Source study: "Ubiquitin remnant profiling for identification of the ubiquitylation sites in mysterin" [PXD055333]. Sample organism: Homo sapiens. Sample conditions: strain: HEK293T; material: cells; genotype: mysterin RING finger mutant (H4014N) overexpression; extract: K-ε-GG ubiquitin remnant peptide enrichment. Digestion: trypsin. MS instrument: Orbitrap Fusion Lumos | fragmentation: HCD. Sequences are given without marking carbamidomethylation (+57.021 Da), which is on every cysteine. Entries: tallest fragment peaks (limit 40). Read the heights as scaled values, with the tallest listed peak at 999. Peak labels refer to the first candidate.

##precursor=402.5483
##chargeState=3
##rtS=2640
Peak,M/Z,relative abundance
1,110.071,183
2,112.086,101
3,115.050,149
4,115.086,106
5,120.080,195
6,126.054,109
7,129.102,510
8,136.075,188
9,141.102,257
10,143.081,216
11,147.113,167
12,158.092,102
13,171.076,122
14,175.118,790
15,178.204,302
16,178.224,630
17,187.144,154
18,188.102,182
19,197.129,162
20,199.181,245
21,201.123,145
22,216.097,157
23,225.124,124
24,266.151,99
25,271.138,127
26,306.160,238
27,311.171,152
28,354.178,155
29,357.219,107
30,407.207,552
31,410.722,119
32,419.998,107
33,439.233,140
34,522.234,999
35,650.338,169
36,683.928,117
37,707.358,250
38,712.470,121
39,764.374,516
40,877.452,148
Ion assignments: 175.118 [y1 +R]; 306.160 [y2 +M]; 407.207 [y3 +T]; 522.234 [y4 +D]; 764.374 [y5 +K(gg)]; 877.452 [y6 +I]; 439.233 [y6(2+)]; 216.097 [b2 +NT]; 158.092 [y1-17]; 311.171 [b3-18]; 188.102 [a2]; 112.086 [imm R-17]
What it could be:
#1 NTLIK(gg)DTMR - 99%
Modified residues: a diglycine remnant of ubiquitin on K5
Molecular formula: C49H88N16O17S
Matched intensity: 43%
Cleavages seen: 7 of 8
Protein match: Exportin-T (XPOT, O43592)
Observed mass: 1204.623 Da
Residues the ladder does not order: N1-T2